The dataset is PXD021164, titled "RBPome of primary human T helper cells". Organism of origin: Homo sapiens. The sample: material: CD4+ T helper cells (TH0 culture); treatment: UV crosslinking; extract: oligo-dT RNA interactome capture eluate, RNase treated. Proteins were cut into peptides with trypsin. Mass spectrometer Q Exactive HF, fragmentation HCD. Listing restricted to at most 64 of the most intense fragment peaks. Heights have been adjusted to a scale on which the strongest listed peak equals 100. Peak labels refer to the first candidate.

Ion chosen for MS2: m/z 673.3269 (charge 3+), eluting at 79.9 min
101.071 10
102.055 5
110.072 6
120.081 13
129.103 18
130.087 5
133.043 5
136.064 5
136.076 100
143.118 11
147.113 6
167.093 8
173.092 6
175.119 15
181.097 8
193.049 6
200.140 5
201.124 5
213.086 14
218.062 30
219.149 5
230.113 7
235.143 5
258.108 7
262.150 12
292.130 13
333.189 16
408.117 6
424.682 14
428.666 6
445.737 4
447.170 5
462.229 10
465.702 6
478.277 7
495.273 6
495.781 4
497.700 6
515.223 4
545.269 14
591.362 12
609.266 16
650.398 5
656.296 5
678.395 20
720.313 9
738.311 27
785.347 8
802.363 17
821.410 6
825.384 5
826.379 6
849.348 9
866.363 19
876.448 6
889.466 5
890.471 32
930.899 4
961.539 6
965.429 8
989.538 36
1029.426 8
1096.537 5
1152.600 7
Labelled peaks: 175.119 y1 +R, 262.150 y2 +S, 333.189 y3 +A, 462.229 y4 +E, 609.266 y5 +M(ox), 738.311 y6 +E, 866.363 y7 +Q, 1029.426 y8 +Y, 515.223 y8^2, 478.277 b4, 591.362 b5 +L, 678.395 b6 +S, 890.471 b8 +PD, 445.737 b8^2, 989.538 b9 +V, 495.273 b9^2, 1152.600 b10 +Y, 545.269 y5-64, 802.363 y7-64, 849.348 y7-17, 424.682 y7-18^2, 965.429 y8-64, 143.118 a2, 650.398 a6, 961.539 a9, 201.124 internal-LS, 213.086 internal-PD, 230.113 internal-QE-28, 258.108 internal-QE, 292.130 internal-YQ, 101.071 immonium Q, 102.055 immonium E, 110.072 immonium H, 136.076 immonium Y
Call: GILH(cam)LSPDVYQEM(ox)EASR, 55%; alternatively (cam)-GILHLSPDVYQEM(ox)EASR, 15%
Too few site-determining ions to place the modification firmly.